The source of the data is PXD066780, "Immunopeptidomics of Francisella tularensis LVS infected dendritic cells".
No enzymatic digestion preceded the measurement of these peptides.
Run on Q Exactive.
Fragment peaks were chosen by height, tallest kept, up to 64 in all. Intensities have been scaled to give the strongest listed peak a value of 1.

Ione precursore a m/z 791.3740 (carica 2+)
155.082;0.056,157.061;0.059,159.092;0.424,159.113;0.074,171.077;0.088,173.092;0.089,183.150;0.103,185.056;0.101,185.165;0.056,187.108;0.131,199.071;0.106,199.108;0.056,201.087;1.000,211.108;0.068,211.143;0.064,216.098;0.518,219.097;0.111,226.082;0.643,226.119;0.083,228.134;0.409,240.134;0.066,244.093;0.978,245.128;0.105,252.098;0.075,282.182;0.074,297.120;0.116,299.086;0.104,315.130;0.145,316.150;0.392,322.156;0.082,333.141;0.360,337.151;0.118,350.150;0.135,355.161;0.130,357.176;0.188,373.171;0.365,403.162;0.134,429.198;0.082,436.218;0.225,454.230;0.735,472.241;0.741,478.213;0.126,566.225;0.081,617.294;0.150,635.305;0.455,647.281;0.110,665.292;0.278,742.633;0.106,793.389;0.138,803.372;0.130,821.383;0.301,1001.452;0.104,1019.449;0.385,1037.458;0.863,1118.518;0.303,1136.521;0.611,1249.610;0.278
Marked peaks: 219.097 [y(2) +EA], 333.141 [y(3) +N], 373.171 [b(3) +EDK], 472.241 [b(4) +V], 635.305 [b(5) +Y], 821.383 [b(6) +W], 1037.458 [b(8) +TD], 1136.521 [b(9) +V], 1249.610 [b(10) +I], 201.087 [y(2)-H2O], 315.130 [y(3)-H2O], 429.198 [y(4)-NH3], 355.161 [b(3)-H2O], 454.230 [b(4)-H2O], 617.294 [b(5)-H2O], 803.372 [b(6)-H2O], 1019.449 [b(8)-H2O], 1118.518 [b(9)-H2O], 793.389 [a(6)], 216.098 [int NE-CO], 226.082 [int NE-H2O], 228.134 [int IN], 244.093 [int NE], 316.150 [int TDV], 322.156 [int YW-CO], 350.150 [int YW], 357.176 [int INE], 403.162 [int WTD], 566.225 [int YWTD], 159.092 [immonium W]
Possible sequences: {"EDKVYWTDVINEA": "99%"}
Chemical formula: C71H104N16O25
Share of listed intensity explained: 80%
Source protein: Low-density lipoprotein receptor (Ldlr, P35951)
Residues: 615-627
Taxon: Mus musculus